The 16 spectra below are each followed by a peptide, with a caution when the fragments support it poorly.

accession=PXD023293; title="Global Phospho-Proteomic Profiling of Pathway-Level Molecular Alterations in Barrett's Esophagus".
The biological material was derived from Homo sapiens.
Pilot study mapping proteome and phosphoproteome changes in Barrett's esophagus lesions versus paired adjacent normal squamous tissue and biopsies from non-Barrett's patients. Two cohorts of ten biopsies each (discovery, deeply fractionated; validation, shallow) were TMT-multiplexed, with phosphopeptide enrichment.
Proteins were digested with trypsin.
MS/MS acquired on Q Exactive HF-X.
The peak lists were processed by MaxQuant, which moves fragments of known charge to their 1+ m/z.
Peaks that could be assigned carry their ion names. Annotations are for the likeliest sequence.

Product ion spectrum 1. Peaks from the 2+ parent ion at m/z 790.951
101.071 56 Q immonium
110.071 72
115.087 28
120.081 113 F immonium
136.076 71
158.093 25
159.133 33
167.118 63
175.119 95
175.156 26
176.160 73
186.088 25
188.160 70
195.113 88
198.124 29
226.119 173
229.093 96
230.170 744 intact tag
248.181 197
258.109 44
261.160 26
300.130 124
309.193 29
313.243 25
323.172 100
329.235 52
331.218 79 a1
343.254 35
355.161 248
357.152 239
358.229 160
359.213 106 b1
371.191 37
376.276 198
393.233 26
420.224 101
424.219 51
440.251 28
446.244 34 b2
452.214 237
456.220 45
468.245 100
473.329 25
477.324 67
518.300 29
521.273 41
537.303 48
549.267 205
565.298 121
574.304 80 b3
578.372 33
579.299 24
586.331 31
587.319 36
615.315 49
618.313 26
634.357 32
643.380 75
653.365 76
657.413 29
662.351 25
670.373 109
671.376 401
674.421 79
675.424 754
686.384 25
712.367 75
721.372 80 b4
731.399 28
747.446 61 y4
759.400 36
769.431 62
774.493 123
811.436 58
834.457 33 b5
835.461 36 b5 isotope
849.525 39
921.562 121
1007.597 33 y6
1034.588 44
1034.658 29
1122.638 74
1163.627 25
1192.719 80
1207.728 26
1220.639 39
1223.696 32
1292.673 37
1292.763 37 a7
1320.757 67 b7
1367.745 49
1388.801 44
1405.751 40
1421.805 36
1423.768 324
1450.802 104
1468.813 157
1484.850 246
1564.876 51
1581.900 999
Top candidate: [+229.1629]-ESQFLK[+229.1629]EEL 60%; or other 40%

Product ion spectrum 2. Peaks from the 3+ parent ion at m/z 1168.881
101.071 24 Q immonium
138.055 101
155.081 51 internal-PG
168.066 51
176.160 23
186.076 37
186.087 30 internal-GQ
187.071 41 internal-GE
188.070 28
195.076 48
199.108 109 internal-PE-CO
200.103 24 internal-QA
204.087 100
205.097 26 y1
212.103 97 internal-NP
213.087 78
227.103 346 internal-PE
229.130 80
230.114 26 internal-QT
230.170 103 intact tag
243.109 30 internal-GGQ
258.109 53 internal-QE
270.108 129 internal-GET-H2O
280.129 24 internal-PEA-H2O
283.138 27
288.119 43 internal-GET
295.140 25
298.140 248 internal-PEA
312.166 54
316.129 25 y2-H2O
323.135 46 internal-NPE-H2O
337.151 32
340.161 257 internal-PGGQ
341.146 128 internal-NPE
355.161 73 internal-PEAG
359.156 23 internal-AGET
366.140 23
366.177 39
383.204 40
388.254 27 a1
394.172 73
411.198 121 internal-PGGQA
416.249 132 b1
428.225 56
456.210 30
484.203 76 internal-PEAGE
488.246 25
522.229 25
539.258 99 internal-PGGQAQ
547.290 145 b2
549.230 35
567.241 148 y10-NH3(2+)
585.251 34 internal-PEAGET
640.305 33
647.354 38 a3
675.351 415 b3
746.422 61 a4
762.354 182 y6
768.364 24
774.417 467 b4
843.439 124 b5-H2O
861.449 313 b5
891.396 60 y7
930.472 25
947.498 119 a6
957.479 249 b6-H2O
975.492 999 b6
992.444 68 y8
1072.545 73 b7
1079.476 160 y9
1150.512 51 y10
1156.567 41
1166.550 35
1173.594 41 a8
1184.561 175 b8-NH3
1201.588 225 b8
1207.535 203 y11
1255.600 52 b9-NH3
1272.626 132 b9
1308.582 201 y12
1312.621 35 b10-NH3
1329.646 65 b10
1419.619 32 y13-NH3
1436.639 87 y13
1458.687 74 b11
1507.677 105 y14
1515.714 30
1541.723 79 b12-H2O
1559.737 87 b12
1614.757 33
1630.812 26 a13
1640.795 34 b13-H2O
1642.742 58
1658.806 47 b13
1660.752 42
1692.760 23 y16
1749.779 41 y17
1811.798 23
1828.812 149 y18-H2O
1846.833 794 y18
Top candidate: [+229.1629]-WMQVSNPEAGETVPGGQAQTGASTESGRQEW 99%

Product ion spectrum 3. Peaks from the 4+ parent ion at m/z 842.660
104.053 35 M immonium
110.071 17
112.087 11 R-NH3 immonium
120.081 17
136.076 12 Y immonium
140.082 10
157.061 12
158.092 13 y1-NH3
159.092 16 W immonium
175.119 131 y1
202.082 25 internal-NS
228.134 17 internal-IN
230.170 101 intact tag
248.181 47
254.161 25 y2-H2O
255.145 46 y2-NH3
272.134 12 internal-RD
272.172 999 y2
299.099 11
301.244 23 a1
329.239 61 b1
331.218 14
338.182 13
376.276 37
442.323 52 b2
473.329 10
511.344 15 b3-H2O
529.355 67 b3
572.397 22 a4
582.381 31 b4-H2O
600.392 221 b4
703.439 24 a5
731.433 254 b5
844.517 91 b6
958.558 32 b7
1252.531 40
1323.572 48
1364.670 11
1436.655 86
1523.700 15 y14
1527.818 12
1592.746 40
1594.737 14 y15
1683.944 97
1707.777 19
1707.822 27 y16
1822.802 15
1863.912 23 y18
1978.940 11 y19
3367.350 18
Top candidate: [+229.1629]-VLSAMINSNDDN[+0.9840]GVLAGNWSGTYTGGRDPR 80%; or other 20%

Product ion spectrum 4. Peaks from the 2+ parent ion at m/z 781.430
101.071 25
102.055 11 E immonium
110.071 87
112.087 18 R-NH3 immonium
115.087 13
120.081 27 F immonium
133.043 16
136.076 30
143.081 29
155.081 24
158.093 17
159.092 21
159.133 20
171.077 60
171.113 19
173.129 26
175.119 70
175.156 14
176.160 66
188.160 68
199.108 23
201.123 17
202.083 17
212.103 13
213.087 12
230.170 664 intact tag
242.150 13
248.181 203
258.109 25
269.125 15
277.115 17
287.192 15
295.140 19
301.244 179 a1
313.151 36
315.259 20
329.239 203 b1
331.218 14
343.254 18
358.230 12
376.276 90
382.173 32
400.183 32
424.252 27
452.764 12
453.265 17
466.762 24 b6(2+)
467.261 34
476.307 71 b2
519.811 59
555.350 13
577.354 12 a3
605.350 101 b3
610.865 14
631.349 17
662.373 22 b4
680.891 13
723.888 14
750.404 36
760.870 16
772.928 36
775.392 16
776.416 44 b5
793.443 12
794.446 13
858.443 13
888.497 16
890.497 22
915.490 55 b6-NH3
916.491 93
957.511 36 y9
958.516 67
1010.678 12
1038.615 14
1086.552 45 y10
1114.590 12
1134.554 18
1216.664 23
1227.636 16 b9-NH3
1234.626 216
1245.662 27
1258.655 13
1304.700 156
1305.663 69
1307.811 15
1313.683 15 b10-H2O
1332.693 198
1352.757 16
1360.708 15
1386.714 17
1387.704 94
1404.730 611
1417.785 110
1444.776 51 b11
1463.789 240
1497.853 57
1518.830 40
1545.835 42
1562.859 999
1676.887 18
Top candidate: [+229.1629]-VFEGNRPTNSIV 90%

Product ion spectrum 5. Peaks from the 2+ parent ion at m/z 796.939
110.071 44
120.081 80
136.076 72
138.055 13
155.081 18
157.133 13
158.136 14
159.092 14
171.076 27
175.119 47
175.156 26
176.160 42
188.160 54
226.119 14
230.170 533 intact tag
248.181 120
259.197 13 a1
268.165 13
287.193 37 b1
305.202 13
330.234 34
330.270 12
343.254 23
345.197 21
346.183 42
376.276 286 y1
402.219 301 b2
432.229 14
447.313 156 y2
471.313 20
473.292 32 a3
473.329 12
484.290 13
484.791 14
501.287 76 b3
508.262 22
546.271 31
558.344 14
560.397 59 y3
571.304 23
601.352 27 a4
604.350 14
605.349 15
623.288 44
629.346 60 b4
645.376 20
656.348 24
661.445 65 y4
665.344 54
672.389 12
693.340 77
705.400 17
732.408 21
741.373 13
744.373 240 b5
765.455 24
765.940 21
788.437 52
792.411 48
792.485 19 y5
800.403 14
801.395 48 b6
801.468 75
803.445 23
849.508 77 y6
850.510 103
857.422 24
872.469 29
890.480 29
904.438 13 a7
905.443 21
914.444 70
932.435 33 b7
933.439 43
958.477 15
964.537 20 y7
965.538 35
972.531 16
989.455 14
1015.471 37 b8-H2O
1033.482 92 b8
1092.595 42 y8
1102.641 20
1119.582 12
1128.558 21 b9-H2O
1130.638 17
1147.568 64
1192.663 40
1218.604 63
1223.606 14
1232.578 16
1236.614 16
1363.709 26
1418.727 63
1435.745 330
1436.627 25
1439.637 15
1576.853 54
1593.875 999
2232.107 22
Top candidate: [+229.1629]-GDVQDGMTIAK[+229.1629] 99%

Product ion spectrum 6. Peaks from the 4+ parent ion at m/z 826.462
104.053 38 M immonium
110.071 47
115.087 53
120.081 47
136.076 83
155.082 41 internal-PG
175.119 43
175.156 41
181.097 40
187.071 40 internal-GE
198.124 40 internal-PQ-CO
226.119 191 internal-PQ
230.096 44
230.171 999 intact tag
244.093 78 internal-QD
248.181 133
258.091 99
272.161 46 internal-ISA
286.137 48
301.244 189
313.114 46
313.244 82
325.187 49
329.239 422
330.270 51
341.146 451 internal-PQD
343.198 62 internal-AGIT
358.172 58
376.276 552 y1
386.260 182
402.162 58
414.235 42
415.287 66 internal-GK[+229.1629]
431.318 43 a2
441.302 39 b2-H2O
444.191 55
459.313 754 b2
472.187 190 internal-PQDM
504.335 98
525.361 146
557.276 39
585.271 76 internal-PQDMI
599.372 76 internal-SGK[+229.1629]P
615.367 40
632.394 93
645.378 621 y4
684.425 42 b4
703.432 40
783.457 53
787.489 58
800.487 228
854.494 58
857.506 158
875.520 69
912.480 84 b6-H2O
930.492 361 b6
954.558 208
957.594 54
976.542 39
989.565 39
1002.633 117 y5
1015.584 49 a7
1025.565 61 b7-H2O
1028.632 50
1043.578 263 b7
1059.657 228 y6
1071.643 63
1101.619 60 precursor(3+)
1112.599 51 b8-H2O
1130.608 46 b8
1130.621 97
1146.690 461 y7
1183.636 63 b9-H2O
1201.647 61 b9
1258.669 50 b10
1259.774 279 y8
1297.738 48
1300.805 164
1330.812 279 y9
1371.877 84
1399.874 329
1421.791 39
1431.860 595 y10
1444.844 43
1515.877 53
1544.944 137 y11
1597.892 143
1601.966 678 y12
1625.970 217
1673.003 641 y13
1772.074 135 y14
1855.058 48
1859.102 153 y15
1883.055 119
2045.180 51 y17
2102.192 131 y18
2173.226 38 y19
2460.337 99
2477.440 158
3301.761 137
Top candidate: TK[+229.1629]PQDMISAGGESVAGITAISGK[+229.1629]PGDK[+229.1629] 99%

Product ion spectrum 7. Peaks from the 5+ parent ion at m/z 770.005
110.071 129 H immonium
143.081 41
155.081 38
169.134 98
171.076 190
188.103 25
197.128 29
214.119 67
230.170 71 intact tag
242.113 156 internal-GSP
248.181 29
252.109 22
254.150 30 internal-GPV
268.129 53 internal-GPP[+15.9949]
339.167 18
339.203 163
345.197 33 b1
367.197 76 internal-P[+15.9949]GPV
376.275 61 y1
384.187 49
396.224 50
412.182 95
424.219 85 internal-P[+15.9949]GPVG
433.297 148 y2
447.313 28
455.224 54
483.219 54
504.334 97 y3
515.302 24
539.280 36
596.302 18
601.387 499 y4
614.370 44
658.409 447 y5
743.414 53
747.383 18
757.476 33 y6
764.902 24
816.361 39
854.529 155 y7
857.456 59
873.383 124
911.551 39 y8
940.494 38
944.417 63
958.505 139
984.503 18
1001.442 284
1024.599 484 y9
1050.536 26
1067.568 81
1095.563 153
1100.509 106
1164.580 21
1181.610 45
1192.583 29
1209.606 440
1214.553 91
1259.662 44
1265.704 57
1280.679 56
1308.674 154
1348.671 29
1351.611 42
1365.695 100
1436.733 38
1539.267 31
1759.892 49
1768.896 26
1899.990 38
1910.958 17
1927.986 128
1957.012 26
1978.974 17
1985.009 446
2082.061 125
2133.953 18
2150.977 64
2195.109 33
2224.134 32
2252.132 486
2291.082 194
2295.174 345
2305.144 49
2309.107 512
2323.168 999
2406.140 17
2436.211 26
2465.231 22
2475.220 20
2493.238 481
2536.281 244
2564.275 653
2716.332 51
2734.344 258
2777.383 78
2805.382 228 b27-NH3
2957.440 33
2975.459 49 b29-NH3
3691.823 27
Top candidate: [+229.1629]-DGSPGGK[+229.1629]GDRGENGSPGAPGAPGHPGPP[+15.9949]GPVGPAGK[+229.1629] 40%; or other 60%

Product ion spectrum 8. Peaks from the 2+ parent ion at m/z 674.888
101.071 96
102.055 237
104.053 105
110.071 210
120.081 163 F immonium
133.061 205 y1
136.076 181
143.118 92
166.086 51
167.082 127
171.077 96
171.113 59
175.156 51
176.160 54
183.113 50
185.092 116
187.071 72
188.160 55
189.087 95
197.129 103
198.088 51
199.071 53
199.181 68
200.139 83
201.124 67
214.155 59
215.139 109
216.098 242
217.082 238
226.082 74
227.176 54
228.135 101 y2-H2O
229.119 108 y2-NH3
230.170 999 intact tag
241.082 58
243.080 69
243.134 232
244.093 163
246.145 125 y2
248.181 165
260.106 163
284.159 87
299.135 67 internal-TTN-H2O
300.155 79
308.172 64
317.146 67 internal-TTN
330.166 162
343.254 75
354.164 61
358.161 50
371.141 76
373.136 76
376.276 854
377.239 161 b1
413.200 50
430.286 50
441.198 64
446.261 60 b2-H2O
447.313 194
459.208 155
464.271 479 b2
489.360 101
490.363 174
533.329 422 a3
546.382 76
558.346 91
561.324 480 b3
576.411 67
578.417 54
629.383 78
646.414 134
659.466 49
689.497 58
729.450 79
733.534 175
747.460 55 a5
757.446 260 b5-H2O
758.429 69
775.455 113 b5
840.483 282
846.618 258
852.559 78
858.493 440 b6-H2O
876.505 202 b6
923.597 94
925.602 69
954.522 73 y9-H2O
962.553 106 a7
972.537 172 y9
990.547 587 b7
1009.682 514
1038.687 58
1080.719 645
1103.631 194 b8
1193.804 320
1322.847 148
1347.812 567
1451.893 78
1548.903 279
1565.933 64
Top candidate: [+229.1629]-FSPLTTNLIN 99%

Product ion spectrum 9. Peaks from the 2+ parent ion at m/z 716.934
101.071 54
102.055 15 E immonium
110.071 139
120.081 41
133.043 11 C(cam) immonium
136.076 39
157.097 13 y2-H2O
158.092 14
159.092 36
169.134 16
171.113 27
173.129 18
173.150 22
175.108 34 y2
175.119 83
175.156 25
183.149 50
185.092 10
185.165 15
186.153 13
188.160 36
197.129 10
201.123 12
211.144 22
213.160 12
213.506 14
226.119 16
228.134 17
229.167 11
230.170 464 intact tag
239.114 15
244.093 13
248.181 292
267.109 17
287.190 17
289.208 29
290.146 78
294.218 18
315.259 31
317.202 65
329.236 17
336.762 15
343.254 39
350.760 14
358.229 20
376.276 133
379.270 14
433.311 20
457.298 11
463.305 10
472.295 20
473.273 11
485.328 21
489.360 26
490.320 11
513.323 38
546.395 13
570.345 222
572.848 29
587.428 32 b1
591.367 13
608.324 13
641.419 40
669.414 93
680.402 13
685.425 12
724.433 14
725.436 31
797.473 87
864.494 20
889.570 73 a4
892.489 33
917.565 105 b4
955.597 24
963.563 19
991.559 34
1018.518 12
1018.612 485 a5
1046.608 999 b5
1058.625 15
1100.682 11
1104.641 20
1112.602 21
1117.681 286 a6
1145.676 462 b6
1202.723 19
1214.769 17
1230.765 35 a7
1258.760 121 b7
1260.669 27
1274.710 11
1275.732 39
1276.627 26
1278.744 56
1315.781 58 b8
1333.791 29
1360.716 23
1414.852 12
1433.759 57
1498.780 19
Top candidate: [+229.1629]-K[+229.1629]LGC[+57.0215]EVLGV 98%

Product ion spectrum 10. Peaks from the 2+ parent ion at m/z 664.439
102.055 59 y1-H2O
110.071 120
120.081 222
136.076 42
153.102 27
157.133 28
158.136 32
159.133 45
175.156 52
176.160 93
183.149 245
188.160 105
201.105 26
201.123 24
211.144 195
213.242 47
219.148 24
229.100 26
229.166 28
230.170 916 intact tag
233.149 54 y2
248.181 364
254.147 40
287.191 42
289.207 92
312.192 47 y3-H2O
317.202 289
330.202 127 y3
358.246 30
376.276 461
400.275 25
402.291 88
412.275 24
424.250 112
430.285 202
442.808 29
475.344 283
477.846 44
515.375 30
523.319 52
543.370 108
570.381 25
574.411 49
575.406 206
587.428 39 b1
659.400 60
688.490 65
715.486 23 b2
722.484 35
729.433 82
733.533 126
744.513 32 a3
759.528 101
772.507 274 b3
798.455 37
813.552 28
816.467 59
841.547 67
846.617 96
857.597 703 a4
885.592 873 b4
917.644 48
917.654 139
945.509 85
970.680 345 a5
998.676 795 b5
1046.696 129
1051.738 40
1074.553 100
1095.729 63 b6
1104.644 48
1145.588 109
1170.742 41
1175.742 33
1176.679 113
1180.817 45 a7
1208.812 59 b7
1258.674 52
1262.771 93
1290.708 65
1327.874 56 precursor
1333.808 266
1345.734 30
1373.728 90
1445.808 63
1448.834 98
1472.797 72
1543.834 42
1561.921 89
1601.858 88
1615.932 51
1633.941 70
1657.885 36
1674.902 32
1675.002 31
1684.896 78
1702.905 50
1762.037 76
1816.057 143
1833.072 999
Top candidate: [+229.1629]-K[+229.1629]QGLLPLT 99%

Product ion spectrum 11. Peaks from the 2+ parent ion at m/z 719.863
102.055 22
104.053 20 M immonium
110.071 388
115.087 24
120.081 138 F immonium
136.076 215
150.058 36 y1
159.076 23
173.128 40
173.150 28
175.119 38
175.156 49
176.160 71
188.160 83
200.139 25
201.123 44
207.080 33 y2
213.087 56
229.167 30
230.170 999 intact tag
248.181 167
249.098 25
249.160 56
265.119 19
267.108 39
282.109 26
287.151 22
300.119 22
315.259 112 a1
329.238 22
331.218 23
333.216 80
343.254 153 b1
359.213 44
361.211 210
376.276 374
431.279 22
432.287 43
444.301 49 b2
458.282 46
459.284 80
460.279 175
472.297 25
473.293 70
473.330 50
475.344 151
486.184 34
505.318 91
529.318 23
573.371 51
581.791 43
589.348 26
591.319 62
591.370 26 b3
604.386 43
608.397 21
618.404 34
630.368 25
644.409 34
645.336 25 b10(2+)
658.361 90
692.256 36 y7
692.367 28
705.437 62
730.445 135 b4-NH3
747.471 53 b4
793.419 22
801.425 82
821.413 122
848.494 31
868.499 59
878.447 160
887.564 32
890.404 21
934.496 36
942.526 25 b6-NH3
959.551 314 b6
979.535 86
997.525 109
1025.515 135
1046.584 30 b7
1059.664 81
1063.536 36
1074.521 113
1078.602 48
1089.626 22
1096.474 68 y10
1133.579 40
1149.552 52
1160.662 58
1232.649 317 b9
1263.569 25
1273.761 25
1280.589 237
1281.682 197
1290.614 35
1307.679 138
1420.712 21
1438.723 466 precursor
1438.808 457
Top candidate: [+229.1629]-ITFRPDSADGM 99%

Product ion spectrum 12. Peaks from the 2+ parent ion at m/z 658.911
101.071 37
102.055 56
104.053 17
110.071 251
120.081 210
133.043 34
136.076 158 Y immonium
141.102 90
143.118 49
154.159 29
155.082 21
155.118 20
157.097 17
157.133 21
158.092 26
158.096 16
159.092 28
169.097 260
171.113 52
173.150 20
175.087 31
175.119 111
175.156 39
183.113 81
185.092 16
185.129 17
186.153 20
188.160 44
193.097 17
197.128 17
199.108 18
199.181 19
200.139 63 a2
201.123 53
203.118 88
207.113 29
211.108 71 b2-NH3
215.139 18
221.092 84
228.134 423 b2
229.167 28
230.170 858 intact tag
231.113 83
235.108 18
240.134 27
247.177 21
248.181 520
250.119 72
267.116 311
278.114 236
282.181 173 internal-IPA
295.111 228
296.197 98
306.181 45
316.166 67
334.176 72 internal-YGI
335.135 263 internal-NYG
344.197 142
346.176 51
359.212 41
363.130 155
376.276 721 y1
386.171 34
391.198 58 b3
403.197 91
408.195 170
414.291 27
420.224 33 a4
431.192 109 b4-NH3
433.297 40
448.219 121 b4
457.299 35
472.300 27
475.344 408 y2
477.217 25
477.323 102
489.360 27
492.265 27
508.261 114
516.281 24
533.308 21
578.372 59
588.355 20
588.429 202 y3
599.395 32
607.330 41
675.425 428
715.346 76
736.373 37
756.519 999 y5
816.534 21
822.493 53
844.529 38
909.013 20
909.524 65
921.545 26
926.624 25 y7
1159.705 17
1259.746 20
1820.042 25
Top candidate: LNYGIPAIVK[+229.1629] 99%

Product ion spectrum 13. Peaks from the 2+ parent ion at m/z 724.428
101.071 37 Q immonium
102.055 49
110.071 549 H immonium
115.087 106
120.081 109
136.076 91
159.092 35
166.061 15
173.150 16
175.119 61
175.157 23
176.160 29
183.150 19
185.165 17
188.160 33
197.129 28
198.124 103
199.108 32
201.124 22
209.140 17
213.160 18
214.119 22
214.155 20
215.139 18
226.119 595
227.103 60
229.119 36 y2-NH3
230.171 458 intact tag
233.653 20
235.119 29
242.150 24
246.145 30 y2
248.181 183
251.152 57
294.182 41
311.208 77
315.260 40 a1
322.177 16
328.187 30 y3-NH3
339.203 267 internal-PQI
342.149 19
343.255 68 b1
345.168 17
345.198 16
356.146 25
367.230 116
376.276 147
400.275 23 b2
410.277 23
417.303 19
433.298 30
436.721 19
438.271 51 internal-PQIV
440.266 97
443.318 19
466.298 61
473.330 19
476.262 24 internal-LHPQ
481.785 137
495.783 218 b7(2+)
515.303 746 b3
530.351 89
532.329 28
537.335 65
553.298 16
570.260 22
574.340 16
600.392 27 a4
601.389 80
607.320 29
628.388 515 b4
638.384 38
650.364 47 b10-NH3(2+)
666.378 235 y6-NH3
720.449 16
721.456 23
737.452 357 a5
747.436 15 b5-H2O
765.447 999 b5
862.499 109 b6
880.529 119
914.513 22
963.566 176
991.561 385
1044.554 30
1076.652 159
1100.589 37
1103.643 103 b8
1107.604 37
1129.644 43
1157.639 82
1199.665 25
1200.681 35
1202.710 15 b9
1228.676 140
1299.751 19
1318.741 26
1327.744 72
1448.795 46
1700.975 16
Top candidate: [+229.1629]-IGDLHPQIVNL 99%

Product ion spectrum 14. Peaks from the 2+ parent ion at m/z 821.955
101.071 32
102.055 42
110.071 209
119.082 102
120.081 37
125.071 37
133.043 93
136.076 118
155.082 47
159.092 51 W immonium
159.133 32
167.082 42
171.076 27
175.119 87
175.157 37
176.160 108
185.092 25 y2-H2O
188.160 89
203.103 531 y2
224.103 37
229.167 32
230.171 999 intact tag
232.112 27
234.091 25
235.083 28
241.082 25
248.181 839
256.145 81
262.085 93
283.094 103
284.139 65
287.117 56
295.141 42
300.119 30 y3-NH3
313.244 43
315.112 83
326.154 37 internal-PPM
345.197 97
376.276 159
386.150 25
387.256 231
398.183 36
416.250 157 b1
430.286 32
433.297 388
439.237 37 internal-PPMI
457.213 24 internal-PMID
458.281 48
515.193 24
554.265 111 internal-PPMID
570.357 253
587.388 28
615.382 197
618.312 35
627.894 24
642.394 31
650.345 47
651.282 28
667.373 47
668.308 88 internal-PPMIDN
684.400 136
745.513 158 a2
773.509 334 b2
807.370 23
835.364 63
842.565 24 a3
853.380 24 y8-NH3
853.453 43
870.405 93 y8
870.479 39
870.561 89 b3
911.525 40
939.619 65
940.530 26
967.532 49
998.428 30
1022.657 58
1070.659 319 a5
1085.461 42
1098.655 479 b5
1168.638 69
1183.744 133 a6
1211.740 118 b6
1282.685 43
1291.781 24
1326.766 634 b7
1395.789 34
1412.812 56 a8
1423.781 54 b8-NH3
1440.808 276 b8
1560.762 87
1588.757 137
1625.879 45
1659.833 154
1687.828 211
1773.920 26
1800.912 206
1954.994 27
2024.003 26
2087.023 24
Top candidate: [+229.1629]-WK[+229.1629]PPMIDNPS 99%

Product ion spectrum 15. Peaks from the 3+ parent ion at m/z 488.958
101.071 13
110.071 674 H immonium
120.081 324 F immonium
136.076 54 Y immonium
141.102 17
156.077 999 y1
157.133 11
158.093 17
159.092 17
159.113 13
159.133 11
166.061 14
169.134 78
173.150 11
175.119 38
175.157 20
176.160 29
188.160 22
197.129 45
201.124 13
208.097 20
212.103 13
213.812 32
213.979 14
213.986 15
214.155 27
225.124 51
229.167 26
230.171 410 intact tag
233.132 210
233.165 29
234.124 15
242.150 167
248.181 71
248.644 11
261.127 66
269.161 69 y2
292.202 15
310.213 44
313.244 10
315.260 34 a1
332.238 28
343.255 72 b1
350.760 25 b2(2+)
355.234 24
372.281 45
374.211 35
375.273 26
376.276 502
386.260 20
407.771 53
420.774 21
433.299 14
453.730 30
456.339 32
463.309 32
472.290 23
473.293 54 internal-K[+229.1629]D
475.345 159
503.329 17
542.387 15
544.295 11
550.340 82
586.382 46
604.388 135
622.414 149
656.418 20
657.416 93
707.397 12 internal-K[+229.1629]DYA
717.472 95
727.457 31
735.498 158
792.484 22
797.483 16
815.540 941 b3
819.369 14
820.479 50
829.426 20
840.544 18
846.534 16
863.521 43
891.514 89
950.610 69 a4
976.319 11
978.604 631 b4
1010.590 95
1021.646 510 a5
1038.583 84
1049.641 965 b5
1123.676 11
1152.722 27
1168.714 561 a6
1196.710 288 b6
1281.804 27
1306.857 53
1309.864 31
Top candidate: [+229.1629]-LK[+229.1629]DYAFIH 98%

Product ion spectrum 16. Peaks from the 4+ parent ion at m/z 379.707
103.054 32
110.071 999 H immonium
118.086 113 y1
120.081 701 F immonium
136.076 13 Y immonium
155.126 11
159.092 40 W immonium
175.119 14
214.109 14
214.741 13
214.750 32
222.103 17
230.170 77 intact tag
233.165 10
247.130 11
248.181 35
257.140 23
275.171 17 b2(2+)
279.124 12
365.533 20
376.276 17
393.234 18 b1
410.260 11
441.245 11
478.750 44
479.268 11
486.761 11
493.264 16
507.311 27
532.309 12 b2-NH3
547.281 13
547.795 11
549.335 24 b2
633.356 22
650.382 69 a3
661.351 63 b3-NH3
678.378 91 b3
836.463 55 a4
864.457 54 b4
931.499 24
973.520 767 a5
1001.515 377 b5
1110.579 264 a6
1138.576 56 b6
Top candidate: [+229.1629]-YREWHHFLV 99%